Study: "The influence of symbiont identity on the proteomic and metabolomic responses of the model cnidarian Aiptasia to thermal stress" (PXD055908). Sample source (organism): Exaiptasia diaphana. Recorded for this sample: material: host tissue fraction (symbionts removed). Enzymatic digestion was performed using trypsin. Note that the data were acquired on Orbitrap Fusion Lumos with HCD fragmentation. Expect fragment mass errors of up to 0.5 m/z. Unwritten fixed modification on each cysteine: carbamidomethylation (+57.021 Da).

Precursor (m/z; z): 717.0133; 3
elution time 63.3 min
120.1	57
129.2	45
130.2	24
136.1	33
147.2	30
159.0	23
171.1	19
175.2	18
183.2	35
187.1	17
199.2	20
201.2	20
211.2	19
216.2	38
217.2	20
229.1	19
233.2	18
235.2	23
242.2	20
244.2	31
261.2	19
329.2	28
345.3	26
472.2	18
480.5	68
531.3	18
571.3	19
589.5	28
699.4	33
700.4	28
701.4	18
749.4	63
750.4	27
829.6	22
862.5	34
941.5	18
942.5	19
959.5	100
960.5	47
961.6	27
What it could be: {"TNILM(ox)QLDGSTPICEDIGR": "90%"}
Modifications: oxidation on M5
Chemical formula: C88H149N25O33S2
Calculated monoisotopic mass: 2148.0191 Da
Precursor error: -0.5 ppm
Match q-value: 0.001
From protein: Mitochondrial-processing peptidase subunit beta (A0A913XHY2)
Residues: 402-420
Protein's organism: Exaiptasia diaphana
Precursor neutral mass: 2148.018 Da
What each peak is: y1 175.2, b2-NH3 199.2, b2 216.2, b3 329.2, y3 345.3, y8²⁺ 480.5, b5-H2O or y5-H2O 571.3, y5 or b5 589.5, b6-H2O 699.4, y6 749.4, y6+i 750.4, y7 862.5, y8-H2O 941.5, y8-NH3 942.5, y8 959.5, y8+i 960.5